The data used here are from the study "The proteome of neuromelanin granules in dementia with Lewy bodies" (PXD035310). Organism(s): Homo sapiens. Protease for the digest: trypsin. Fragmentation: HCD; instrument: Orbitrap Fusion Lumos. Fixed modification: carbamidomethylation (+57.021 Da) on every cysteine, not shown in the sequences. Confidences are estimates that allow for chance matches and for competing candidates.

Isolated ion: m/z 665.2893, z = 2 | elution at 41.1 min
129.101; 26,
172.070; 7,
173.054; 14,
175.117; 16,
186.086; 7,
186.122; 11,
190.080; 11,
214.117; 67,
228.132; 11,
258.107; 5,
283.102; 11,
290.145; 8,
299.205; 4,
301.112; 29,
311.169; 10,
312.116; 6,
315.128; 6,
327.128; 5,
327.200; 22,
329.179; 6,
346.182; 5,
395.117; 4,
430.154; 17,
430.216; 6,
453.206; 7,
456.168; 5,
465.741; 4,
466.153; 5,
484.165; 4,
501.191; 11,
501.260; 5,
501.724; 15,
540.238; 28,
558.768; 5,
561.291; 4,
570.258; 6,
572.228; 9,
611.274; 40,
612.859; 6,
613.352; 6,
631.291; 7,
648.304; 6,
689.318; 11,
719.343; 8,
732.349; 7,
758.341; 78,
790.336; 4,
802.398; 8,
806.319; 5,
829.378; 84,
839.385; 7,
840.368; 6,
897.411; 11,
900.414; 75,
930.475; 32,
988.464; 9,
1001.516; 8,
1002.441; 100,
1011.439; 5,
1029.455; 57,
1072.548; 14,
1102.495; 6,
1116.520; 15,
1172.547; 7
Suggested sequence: DGQEAAFASYDR - 99%
Mods: none
Elemental formula: C56H80N16O22
Calculated mass: 1328.5633 Da
Intensity explained: 50%
Protein: Tenascin-R (TNR, Q92752)
Neutral mass: 1328.564 Da
Annotated peaks: y1 at 175.117 | y2 at 290.145 | y3 at 453.206 | y4 at 540.238 | y5 at 611.274 | y6 at 758.341 | y7 at 829.378 | y8 at 900.414 | y9 at 1029.455 | b2 at 173.054 | b3 at 301.112 | b4 at 430.154 | b5 at 501.191 | b6 at 572.228 | b8 at 790.336 | y9-H2O at 1011.439 | y10-H2O^2+ at 570.258 | b3-H2O at 283.102 | b5-NH3 at 484.165 | int. GQ at 186.086 | int. QE at 258.107 | int. GQE at 315.128
Probably co-isolated: NVQDAIADAEQR, 2+, precursor 665.32. Ions: b2 at 214.117 | y6 at 689.318 | y7 at 802.398 | y9 at 988.464 | y10 at 1116.520